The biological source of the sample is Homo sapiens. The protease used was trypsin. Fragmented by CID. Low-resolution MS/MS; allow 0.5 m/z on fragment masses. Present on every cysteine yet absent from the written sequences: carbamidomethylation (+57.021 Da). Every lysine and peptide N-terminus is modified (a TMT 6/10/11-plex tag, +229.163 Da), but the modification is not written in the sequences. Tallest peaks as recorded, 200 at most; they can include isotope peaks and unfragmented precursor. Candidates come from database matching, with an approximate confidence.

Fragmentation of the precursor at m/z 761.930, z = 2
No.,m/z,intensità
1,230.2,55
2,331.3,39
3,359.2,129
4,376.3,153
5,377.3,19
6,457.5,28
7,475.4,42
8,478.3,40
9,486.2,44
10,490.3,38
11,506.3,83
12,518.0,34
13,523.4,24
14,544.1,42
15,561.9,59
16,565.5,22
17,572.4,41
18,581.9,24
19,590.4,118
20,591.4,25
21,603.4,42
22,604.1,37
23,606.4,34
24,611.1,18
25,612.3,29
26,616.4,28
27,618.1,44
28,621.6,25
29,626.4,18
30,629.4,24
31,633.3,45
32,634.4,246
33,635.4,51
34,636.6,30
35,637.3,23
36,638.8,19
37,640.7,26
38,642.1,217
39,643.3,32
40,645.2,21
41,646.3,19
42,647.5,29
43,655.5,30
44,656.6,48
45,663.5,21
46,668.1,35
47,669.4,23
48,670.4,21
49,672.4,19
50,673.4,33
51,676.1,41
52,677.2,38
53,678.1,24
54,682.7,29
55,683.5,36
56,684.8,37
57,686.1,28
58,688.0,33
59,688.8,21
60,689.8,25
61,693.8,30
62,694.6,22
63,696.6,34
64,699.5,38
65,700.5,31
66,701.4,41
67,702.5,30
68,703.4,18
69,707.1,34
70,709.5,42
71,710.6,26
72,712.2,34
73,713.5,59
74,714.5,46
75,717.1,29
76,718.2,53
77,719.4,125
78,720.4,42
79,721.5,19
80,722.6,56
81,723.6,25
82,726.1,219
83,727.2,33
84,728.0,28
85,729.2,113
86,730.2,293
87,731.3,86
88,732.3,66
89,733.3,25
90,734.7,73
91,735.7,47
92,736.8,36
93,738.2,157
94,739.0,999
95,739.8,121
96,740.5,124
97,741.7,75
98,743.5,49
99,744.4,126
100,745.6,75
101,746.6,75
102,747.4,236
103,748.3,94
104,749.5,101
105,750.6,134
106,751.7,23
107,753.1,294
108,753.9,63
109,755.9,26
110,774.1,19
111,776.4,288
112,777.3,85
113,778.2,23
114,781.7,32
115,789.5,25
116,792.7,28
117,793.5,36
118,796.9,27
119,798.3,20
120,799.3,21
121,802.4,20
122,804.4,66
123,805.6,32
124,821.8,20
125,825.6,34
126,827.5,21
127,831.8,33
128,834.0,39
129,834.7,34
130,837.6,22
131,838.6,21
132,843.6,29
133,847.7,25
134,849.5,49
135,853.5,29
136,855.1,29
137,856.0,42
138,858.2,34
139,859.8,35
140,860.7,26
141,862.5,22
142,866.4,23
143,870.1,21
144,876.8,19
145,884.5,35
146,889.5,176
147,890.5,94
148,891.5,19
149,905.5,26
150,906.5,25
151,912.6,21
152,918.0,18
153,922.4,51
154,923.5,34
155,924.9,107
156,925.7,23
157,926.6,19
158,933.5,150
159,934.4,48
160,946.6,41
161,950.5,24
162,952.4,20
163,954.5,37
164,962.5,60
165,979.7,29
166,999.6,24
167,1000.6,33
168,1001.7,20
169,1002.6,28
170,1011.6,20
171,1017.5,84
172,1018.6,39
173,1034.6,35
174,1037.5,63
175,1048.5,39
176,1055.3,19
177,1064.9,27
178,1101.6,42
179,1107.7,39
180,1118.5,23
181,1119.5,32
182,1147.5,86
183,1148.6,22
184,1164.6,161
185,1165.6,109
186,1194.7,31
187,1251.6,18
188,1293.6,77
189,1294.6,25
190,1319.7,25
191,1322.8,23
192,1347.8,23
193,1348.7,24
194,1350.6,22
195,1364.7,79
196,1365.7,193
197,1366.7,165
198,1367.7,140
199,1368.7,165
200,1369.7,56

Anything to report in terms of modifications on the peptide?
Yes. To report: formylation on S7.

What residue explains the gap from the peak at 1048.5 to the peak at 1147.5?
gap=99.0; residue=valine (V); residue mass=99.1

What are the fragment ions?
331.3 a1, 359.2 b1, 376.3 y1, 377.3 y1 13C, 475.4 y2, 506.3 b2, 590.4 y3, 591.4 y3 13C, 634.4 b3, 635.4 b3 13C, 701.4 y4-H2O, 719.4 y4, 720.4 y4 13C, 747.4 b4, 748.3 b4 13C, 753.1 parent-H2O++, 776.4 y5, 777.3 y5 13C, 804.4 b5, 805.6 b5 13C, 889.5 y6, 890.5 y6 13C, 933.5 b6, 934.4 b6 13C, 1000.6 y7-NH3, 1001.7 y7-NH3 13C, 1017.5 y7, 1018.6 y7 13C, 1048.5 b7, 1147.5 b8, 1148.6 b8 13C, 1164.6 y8, 1165.6 y8 13C

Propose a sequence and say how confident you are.
EFQLGES[+27.9949]VK
ID confidence: 90%
Not ruled out: -